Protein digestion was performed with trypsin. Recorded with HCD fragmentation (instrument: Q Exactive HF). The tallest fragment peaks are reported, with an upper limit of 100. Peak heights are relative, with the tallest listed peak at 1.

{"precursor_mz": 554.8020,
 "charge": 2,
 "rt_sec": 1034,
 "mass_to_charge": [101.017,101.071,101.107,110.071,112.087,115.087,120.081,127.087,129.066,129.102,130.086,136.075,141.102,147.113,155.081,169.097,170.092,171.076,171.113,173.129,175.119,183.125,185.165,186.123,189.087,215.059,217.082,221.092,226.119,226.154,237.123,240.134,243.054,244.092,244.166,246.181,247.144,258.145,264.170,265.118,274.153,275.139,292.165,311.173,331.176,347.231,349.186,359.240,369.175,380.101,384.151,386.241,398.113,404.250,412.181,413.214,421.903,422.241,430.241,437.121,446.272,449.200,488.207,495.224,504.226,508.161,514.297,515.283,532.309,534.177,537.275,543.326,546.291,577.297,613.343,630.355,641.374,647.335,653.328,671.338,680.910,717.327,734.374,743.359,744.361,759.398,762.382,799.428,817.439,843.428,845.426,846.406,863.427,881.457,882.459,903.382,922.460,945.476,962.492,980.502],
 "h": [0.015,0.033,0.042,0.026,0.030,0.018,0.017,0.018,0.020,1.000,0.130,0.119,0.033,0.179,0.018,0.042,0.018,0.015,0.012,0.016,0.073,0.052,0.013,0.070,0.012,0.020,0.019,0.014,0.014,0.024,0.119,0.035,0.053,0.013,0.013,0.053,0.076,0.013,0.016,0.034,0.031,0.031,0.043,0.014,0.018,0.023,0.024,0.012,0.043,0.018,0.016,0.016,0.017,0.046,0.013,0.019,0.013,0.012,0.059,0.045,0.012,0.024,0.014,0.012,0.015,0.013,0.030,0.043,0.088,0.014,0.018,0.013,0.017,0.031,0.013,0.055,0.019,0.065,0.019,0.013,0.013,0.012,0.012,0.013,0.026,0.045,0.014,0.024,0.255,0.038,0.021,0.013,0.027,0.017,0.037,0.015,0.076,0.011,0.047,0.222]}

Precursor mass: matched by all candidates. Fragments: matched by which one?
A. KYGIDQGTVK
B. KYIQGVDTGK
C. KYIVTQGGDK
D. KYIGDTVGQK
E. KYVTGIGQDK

KYGIDQGTVK (A). Matches among the b and y ions: 14 for A, 5 for B, 5 for C, 8 for D and 5 for E.

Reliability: almost certain, 99%
Ion assignments: 101.07 [immonium Q]; 101.11 [a(1)]; 129.10 [y(1)-18]; 130.09 [y(1)-17]; 136.08 [immonium Y]; 147.11 [y(1)]; 246.18 [y(2)]; 258.15 [y(5)-17(2+)]; 264.17 [a(2)]; 274.15 [b(2)-18]; 275.14 [b(2)-17]; 292.17 [b(2)]; 331.18 [b(3)-18]; 347.23 [y(3)]; 349.19 [b(3)]; 386.24 [y(4)-18]; 404.25 [y(4)]; 449.20 [internal YGID]; 514.30 [y(5)-18]; 515.28 [y(5)-17]; 532.31 [y(5)]; 546.29 [precursor-17(2+)]; 577.30 [b(5)]; 647.34 [y(6)]; 744.36 [b(7)-18]; 762.38 [b(7)]; 799.43 [y(8)-18]; 817.44 [y(8)]; 846.41 [b(8)-17]; 863.43 [b(8)]; 962.49 [b(9)]; 980.50 [y(9)]